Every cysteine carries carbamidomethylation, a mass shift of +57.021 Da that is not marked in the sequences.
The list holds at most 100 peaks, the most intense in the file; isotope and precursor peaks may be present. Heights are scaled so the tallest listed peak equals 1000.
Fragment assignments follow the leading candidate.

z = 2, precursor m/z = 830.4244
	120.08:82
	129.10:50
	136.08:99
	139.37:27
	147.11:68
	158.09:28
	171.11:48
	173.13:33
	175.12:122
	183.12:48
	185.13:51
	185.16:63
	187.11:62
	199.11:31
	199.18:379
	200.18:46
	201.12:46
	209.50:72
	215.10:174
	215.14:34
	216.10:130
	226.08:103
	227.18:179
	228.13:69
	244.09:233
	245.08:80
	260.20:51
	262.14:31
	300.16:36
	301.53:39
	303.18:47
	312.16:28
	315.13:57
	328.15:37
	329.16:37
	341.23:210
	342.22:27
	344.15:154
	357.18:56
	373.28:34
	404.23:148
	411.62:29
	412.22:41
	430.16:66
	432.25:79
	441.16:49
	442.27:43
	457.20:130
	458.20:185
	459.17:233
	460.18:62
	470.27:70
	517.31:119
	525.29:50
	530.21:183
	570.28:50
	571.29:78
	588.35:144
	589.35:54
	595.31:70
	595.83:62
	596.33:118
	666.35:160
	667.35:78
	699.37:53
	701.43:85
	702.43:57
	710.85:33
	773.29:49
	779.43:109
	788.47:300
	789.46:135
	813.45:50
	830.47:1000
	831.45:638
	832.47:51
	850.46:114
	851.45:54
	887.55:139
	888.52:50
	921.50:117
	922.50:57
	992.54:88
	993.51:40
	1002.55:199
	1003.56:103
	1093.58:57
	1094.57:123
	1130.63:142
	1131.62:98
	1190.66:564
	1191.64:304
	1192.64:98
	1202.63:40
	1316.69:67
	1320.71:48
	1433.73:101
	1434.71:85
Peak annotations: 175.12 y1 +R, 303.18 y2 +Q, 404.23 y3 +T, 517.31 y4 +L, 588.35 y5 +A, 701.43 y6 +L, 788.47 y7 +S, 887.55 y8 +V, 1002.55 y9 +D, 1130.63 y10 +Q, 1316.69 y12 +DA, 215.10 b2 +[Formyl]-SV, 344.15 b3 +E, 459.17 b4 +D, 530.21 b5 +A, 773.29 b7 +QD, 158.09 y1-NH3, 441.16 b4-H2O, 187.11 a2, 315.13 int DAQ, 430.16 int DAQD, 460.18 b4 M+1, 589.35 y5 M+1, 702.43 y6 M+1, 1003.56 y9 M+1
Best hit: [Formyl]-SVEDAQDVSLALTQR [0.85]; or something else [0.15]
Modifications: formylation on the N-terminus | Calculated monoisotopic mass: 1658.8111 Da | Explained intensity: 26% | Cleavages seen: 13 of 14 | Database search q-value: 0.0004

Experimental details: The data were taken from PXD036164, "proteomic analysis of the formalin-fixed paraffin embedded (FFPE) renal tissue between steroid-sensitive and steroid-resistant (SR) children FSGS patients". Material from Homo sapiens was analysed. Conditions of this sample: material: kidney biopsy, formalin-fixed paraffin-embedded; clinical group: focal segmental glomerulosclerosis (children). Protease used: trypsin. Instrument and fragmentation method: Q Exactive HF, HCD.